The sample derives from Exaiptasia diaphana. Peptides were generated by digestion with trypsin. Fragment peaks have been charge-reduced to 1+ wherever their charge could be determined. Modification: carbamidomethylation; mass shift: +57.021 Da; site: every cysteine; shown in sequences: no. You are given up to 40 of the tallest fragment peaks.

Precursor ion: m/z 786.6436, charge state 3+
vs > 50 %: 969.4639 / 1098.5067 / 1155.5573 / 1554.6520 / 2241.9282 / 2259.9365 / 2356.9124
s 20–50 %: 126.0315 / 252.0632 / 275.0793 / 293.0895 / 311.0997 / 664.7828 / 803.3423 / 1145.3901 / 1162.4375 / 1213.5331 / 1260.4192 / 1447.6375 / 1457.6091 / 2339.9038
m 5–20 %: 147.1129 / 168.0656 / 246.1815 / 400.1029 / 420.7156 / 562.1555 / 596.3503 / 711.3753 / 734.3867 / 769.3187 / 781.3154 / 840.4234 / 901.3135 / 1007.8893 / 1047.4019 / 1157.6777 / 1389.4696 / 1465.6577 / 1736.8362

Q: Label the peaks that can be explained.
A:
147.1129  y1 +K
246.1815  y2 +V
901.3135  y7
1145.3901  y9 +DE
1260.4192  y10 +D
1389.4696  y11 +E
596.3503  b5
711.3753  b6 +D
840.4234  b7 +E
420.7156  b7^2
969.4639  b8 +E
1098.5067  b9 +E
1213.5331  b10 +D
664.7828  b11^2 +D
1457.6091  b12 +E
803.3423  y7-H3PO4
1047.4019  y9-H3PO4
1162.4375  y10-H3PO4
1007.8893  b17-H3PO4^2

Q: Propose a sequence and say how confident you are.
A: KRPVDDEEEDDEDS(+79.97)DEEVK
P(correct): 99%